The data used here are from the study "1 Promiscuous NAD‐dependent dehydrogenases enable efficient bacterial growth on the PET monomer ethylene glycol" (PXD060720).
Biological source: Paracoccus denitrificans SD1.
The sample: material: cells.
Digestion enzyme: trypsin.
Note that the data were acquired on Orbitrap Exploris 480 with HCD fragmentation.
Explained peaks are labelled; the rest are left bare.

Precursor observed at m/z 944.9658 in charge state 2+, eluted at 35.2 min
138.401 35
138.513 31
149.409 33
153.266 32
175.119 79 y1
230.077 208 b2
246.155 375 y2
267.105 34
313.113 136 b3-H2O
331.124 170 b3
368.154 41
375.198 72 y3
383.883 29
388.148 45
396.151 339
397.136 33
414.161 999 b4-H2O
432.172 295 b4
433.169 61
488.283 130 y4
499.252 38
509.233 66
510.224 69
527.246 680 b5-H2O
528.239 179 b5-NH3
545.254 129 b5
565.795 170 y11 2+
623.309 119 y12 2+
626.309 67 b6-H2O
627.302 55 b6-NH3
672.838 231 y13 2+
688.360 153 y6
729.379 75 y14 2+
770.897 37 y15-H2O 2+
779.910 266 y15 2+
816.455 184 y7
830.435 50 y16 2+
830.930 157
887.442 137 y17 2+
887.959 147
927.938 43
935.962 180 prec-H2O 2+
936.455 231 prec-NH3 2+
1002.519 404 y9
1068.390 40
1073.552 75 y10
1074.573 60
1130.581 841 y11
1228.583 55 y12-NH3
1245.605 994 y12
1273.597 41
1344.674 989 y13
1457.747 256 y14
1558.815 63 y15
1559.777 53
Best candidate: DNTTIVDGAGEKAEIEAR [very high, 99%]
Modifications: none; Formula: C77H129N23O32; Matched intensity: 86%; Bond coverage: 15 of 17; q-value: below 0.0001; Protein: Chaperonin GroEL (groEL1, A1B877); Organism: Paracoccus denitrificans; Precursor neutral mass: 1887.917 Da